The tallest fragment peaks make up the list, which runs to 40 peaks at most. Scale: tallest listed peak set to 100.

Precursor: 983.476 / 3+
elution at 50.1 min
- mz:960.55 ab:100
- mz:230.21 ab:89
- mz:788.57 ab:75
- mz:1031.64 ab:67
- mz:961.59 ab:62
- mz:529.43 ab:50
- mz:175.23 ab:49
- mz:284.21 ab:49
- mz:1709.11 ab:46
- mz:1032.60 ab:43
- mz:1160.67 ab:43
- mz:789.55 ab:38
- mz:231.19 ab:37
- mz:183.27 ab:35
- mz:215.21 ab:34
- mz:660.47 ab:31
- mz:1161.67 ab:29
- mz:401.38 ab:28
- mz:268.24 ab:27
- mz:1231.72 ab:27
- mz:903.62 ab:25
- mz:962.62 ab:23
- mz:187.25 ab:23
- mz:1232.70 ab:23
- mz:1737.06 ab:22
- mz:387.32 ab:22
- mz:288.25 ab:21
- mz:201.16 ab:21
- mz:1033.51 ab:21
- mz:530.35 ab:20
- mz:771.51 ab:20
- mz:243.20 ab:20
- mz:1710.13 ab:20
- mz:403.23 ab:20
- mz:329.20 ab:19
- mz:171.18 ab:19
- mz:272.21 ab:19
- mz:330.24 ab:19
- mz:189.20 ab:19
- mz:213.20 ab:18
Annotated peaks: 175.23 y1 +R, 288.25 y2 +L, 401.38 y3 +L, 201.16 y3++, 529.43 y5 +GA, 660.47 y6 +M, 788.57 y7 +Q, 903.62 y8 +D, 960.55 y9 +G, 1031.64 y10 +A, 1160.67 y11 +E, 1231.72 y12 +A, 189.20 b2 +ST, 403.23 b4 +IT, 771.51 y7-NH3, 171.18 b2-H2O, 284.21 b3-H2O, 530.35 y5 isotope, 789.55 y7 isotope, 961.59 y9 isotope, 1032.60 y10 isotope, 1161.67 y11 isotope, 1232.70 y12 isotope
Leading candidate: STITGIEMFHQTLEEAEAGDQMGALLR 99%
Modifications: none
Chemical formula: C125H202N34O44S2
Calculated monoisotopic mass: 2947.4056 Da
Backbone bonds with an ion: 13 of 26
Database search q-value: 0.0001
Taxon: Apis mellifera
Order not shown by the fragments: S1-T2, I3-T4, G5-E15, G23-A24

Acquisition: The sample is from Apis mellifera. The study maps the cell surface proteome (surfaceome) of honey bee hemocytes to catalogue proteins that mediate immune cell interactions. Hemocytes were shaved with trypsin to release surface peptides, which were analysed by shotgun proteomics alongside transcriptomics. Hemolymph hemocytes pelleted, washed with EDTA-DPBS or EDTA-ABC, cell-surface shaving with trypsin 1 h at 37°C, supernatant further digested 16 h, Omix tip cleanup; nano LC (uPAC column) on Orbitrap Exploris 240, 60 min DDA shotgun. Sample conditions: material: hemocytes; extract: cell-surface tryptic shaving peptides. The peptides come from proteins digested with trypsin. How were the spectra acquired? On Orbitrap Exploris 240, using HCD. Fragments were measured at unit resolution, so match them within 0.5 m/z.